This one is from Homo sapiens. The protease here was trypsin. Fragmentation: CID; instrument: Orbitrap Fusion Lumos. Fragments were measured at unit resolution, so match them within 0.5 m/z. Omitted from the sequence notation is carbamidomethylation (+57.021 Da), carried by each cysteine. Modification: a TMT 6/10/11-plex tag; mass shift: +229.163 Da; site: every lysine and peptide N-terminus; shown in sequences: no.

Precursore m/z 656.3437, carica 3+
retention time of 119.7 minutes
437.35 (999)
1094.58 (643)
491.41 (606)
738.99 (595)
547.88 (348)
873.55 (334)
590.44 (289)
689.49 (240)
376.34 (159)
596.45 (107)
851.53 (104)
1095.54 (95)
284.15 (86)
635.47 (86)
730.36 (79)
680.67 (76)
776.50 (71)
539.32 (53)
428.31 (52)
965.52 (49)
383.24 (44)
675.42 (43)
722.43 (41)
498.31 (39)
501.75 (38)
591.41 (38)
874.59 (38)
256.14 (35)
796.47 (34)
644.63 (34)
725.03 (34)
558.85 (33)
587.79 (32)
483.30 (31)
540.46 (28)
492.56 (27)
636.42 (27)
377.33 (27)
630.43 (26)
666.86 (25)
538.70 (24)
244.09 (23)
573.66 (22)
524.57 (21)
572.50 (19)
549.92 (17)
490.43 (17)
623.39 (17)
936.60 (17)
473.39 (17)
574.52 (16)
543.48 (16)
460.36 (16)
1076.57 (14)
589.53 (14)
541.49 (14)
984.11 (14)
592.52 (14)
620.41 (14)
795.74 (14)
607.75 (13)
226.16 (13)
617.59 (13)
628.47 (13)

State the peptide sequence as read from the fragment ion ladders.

Precursor at m/z 656.3437 and 3+, hence neutral mass 1966.009 Da.

Beginning at water plus a proton (19.018), read the y ions from the C-terminus:
y1 376.34: +357.32 = K(+229.16)
y2 491.41: +115.07 = D
y3 590.44: +99.03 = V
y4 776.50: +186.06 = W
y5 873.55: +97.05 = P
MH+ exceeds the last y ion by 1093.47, corresponding to a gap that this step does not resolve

With a proton (1.007) as the starting point, the b ladder from the N-terminus reads:
b? 635.47: +634.46 = a gap that this step does not resolve
b? 722.43: +86.96 = S
b? 851.53: +129.10 = E
b? 965.52: +113.99 = N
b? 1094.58: +129.06 = E

Together the steps give [634.46 Da]SENEPWVDK, with each open stretch written as its mass.

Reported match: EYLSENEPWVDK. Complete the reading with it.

(tmt)-EYL accounts for the 634.46 gap (calc. 634.353).
Total: 1966.009 Da calculated, 1966.009 Da from the precursor.

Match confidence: 99%
Fragment annotation:
- y(1)+, 376.34
- y(1)+ isotope, 377.33
- y(5)++, 437.35
- b(6)++, 483.30
- y(2)+, 491.41
- y(2)+ isotope, 492.56
- y(6)++, 501.75
- b(7)++, 547.88
- y(7)++, 558.85
- y(3)+, 590.44
- y(3)+ isotope, 591.41
- b(8)++, 596.45
- b(3)+, 635.47
- b(3)+ isotope, 636.42
- y(9)++, 666.86
- b(9)++, 689.49
- b(4)+, 722.43
- b(10)++, 738.99
- y(4)+, 776.50
- b(5)+, 851.53
- y(5)+, 873.55
- y(5)+ isotope, 874.59
- b(6)+, 965.52
- b(7)+, 1094.58
- b(7)+ isotope, 1095.54